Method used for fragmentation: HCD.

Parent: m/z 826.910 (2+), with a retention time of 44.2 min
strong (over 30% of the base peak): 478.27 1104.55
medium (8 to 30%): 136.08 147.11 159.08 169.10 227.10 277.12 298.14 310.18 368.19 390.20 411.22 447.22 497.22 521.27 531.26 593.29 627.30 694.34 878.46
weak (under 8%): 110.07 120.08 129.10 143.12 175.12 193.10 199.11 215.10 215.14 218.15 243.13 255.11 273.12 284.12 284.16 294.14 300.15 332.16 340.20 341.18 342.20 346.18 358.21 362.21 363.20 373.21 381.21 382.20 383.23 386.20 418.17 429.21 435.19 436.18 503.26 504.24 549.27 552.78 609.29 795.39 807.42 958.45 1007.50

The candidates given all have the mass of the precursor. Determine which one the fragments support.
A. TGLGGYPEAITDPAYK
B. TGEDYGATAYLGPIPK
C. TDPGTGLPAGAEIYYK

TGLGGYPEAITDPAYK (A).

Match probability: 99%
Fragment matches:
478.27 y4
1104.55 y10
136.08 imm Y
298.14 int(PEA)
310.18 y2
627.30 int(PEAITD)
694.34 y6
227.10 int(PE)
521.27 a6
531.26 b6-H2O
368.19 b5-H2O
878.46 y8
169.10 int(PA)
593.29 y5
411.22 int(PEAI)
159.08 b2
147.11 y1
129.10 y1-H2O
332.16 int(PAY)
807.42 y7
1007.50 y9
549.27 b6
386.20 b5
199.11 int(PE-CO)
552.78 y10^2
284.12 int(DPA)
363.20 y3-H2O
358.21 a5
215.14 int(IT)
381.21 y3